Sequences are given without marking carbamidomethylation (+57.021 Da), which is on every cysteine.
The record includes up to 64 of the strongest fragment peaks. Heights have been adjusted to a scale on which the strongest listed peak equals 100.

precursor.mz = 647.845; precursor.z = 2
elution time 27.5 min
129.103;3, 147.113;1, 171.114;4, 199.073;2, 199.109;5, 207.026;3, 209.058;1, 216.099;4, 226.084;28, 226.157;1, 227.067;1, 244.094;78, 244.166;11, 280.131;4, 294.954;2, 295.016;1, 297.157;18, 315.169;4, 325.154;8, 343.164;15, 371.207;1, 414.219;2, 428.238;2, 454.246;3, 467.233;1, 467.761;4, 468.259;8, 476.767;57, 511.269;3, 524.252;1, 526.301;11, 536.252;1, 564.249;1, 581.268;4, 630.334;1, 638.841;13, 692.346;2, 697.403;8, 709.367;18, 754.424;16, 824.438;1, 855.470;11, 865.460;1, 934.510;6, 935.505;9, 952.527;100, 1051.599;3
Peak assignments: 147.11 (y1), 244.17 (y2), 697.40 (y6), 754.42 (y7), 855.47 (y8), 428.24 (y8 2+), 952.53 (y9), 476.77 (y9 2+), 1051.60 (y10), 526.30 (y10 2+), 244.09 (b2), 343.16 (b3), 129.10 (y1-H2O), 226.16 (y2-H2O), 934.51 (y9-H2O), 935.51 (y9-NH3), 467.76 (y9-H2O 2+), 226.08 (b2-H2O), 227.07 (b2-NH3), 325.15 (b3-H2O), 216.10 (a2), 315.17 (a3), 638.84 (precursor-H2O 2+), 171.11 (internal PT-CO), 199.11 (internal PT), 454.25 (internal PNNK), 581.27 (internal PTGPNN)
Peptide call: ENVPTGPNNKPK
Est. probability: 0.99
Mods: none | Chemical formula: C55H91N17O19 | Backbone bonds with an ion: 7 of 11 | Protein match: Peptidyl-prolyl cis-trans isomerase H (PPIH, O43447) | Species: Homo sapiens

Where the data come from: This one is from Homo sapiens. Fragmentation: HCD.